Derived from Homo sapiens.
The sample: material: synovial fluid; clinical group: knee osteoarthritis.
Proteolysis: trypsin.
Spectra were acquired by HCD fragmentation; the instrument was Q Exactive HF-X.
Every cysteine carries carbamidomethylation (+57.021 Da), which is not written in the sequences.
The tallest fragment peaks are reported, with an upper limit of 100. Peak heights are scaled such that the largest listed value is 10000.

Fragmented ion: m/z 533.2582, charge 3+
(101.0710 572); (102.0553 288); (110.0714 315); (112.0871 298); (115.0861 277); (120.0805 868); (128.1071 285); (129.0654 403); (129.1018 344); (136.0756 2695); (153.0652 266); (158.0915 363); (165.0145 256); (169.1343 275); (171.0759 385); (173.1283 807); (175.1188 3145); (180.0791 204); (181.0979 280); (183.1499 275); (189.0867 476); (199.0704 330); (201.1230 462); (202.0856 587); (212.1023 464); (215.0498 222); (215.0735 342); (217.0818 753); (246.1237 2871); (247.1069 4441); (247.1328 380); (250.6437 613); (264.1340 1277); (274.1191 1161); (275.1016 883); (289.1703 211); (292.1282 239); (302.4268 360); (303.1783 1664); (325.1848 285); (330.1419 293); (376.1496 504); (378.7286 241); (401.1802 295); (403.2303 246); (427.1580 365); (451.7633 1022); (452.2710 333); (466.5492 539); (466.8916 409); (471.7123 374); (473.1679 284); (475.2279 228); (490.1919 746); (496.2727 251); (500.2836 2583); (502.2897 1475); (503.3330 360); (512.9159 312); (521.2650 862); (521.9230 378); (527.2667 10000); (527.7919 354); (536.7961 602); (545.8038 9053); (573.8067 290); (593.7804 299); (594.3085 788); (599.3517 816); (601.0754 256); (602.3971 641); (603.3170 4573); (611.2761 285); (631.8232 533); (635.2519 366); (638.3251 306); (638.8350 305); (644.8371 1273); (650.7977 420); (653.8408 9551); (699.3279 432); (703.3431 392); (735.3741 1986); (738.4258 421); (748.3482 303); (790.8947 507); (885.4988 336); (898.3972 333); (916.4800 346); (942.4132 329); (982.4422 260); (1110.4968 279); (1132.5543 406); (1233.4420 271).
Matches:
1. VTPNLMGHLCGN(+0.98)QR, 0.90
Chemical formula: C65H108N22O21S2
Theoretical neutral mass: 1596.7501 Da
Explained intensity: 13%
Cleavages seen: 9 of 13
Protein match: Extracellular matrix protein 1 (ECM1, Q16610)
Residues: 417-430
Organism: Homo sapiens
Stretches of unproven order: V1-T2, L5-M6, G7-H8, G11-N12
Identified fragments:
m/z 101.0710: imm(Q)
m/z 110.0714: imm(H)
m/z 112.0871: imm(R-NH3)
m/z 158.0915: y1-NH3
m/z 173.1283: a2
m/z 175.1188: y1
m/z 201.1230: b2
m/z 303.1783: y2
m/z 401.1802: y3-NH3
m/z 466.5492: y12+++
m/z 471.7123: y8++
m/z 475.2279: y4
m/z 593.7804: y10++
m/z 635.2519: y5
m/z 638.3251: b6-H2O
m/z 650.7977: y11++
m/z 699.3279: y12++
m/z 748.3482: y6
m/z 942.4132: y8